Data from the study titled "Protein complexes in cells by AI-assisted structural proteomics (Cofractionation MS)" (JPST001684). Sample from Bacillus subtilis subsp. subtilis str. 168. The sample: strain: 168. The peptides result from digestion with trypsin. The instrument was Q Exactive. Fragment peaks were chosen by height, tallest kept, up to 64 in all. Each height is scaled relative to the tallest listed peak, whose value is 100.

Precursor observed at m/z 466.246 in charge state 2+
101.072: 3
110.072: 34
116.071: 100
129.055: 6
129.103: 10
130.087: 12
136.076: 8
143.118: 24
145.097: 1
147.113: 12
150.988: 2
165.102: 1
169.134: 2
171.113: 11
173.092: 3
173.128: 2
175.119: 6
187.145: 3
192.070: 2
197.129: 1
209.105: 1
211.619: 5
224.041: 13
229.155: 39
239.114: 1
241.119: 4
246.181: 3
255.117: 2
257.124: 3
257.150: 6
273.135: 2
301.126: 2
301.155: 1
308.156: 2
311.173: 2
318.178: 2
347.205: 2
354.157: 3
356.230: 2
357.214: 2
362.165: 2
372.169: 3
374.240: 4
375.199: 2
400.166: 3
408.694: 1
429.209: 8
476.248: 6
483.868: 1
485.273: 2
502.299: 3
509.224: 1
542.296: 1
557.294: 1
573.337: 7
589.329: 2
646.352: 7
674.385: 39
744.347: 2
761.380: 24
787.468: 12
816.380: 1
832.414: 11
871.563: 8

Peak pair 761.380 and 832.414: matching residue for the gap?
A residue mass of 71.037, that of alanine (A), matches the observed gap of 71.034.

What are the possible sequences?
VAN[Deamidated]GLTAER [0.99]

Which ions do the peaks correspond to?
a2 (143.12) | b2 (171.11) | y1 (175.12) | y3 (375.20) | y4 (476.25) | b6 (557.29) | y5 (589.33) | y6 (646.35) | y7-NH3 (744.35) | y7 (761.38) | y8 (832.41)